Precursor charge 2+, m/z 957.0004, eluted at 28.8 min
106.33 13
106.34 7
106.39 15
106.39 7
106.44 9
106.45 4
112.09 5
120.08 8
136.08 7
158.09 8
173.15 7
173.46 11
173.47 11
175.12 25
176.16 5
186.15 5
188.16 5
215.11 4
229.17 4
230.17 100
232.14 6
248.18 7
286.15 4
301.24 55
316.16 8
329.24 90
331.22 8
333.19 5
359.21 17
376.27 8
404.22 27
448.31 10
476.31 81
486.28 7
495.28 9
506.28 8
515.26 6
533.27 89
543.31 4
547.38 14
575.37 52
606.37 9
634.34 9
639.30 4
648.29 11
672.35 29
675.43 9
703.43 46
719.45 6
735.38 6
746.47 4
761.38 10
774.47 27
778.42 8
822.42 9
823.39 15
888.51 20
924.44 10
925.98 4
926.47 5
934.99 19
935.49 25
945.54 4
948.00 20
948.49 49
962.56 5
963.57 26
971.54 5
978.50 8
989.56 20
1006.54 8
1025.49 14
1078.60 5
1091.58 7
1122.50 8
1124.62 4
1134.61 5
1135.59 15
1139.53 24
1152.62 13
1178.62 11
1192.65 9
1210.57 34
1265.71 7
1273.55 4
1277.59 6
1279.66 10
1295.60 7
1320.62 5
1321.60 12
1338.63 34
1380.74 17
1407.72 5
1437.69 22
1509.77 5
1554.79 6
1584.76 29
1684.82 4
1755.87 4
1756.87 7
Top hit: [TMT6plex]-VFVQANTYLDEATGR
Assignment confidence: almost certain, 99%
Other candidates: none close
Modifications: a TMT 6/10/11-plex tag on the N-terminus; Chemical formula: C82[13C]4H134N21[15N]O27; Calculated monoisotopic mass: 1911.9893 Da; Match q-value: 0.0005; Protein match: Dipeptidyl peptidase 3 (CTHT_0009590, G0S0D1); Position in protein: 671-685; Species: Chaetomium thermophilum; Measured neutral mass: 1911.986 Da; Order not fixed by the main ion series: none
Assigned peaks: [(230.17, "whole tag"), (329.24, "b1"), (533.27, "y5"), (476.31, "b2"), (301.24, "a1"), (575.37, "b3"), (948.49, "precursor-NH3²⁺"), (703.43, "b4"), (1338.63, "y12"), (1210.57, "y11"), (1584.76, "y14"), (404.22, "y4"), (774.47, "b5"), (175.12, "y1"), (1139.53, "y10"), (1437.69, "y13"), (888.51, "b6"), (948.00, "precursor-H2O²⁺"), (989.56, "b7"), (1380.74, "b10"), (1135.59, "b8-NH3"), (1025.49, "y9"), (547.38, "a3"), (1152.62, "b8"), (1321.60, "y12-NH3"), (648.29, "y6"), (448.31, "a2"), (761.38, "y7"), (924.44, "y8"), (675.43, "a4"), (158.09, "y1-NH3"), (316.16, "y3-NH3"), (1122.50, "y10-NH3"), (120.08, "imm(F)"), (1265.71, "b9"), (136.08, "imm(Y)"), (515.26, "y5-H2O"), (232.14, "y2"), (333.19, "y3"), (1320.62, "y12-H2O"), (1134.61, "b8-H2O"), (971.54, "b7-H2O"), (1509.77, "b11"), (112.09, "imm(R-NH3)"), (215.11, "y2-NH3"), (746.47, "a5"), (1124.62, "a8")]

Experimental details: In terms of species, the sample is from Thermochaetoides thermophila. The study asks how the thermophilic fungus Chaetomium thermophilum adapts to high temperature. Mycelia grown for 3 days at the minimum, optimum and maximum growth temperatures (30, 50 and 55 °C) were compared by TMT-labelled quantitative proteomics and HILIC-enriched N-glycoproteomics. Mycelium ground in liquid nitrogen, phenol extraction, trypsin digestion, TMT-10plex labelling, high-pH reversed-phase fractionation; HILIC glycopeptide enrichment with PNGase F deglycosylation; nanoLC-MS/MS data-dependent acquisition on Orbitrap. Experimental condition: strain: CGMCC 3.17990; material: mycelium; medium: CCM medium; time: 3 days growth; temperature: 30, 50 and 55 °C mixed in one TMT set; fraction: 5. The digestion used trypsin. Setup: Q Exactive Plus, HCD.